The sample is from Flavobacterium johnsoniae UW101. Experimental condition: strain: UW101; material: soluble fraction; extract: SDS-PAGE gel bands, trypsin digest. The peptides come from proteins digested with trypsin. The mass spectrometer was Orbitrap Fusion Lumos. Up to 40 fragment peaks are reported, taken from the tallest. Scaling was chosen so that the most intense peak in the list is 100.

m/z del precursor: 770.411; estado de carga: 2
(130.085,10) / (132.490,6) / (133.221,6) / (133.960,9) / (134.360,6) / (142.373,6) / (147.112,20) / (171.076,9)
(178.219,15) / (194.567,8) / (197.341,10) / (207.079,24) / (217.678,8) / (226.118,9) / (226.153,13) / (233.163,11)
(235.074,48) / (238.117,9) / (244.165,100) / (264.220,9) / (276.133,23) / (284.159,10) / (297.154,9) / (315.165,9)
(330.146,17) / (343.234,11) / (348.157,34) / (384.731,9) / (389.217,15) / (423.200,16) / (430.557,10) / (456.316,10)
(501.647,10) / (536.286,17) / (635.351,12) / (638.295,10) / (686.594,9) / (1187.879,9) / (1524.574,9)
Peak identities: 147.112 is y1, 244.165 is y2, 343.234 is y3, 456.316 is y4, 235.074 is b2, 348.157 is b3, 130.085 is y1-NH3, 226.153 is y2-H2O, 171.076 is b2-CH4SO, 284.159 is b3-CH4SO, 330.146 is b3-H2O, 207.079 is a2, 276.133 is internal FQ, 297.154 is internal SIN-H2O, 315.165 is internal SIN, 389.217 is internal IFQ, 423.200 is internal FQF, 536.286 is internal IFQF
Top hit: M(ox)SINSIFQFLVPK (confident, 99%)
Modified residues: oxidation on M1
Explained intensity: 67%
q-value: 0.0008
Protein match: Phosphate transport regulator (Fjoh_2577, A5FGR1)
Residues: 1-13
Protein's organism: Flavobacterium johnsoniae